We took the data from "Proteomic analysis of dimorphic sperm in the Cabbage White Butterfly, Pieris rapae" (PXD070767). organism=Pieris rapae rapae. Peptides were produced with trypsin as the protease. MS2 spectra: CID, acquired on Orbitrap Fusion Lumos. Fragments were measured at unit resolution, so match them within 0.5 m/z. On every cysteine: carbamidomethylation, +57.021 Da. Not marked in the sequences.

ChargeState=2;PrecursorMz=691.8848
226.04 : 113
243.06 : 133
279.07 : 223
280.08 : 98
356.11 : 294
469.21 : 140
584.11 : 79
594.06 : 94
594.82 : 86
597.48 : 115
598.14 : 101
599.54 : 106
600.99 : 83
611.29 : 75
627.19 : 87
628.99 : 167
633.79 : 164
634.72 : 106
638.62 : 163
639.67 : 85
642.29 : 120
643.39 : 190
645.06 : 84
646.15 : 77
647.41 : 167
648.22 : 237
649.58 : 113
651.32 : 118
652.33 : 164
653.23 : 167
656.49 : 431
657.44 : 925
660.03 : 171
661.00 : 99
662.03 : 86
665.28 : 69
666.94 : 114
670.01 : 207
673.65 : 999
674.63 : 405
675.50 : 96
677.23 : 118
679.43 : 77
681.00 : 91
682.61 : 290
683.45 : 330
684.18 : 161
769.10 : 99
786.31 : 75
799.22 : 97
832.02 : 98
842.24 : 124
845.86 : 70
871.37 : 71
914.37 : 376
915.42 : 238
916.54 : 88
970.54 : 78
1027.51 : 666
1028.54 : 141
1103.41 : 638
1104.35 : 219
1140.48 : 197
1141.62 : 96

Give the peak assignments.
799.22 is y7, 914.37 is y8 +D, 1027.51 is y9 +I, 1140.48 is y10 +L, 243.06 is b2 +NQ, 356.11 is b3 +L, 469.21 is b4 +I, 584.11 is b5 +D, 786.31 is b7 +DS, 226.04 is b2-NH3, 915.42 is y8 isotope, 1028.54 is y9 isotope, 1141.62 is y10 isotope

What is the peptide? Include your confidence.
NQLIDDSPVIIR (99%)

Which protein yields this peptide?
Uncharacterized protein (A0A220K8I0), residues 122 to 133.

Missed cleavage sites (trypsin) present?
No.

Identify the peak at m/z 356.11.
The ion b3 accounts for m/z 356.11: the first 3 residues (NQL), charge 1+.

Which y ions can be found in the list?
y7, y8, y9 and y10.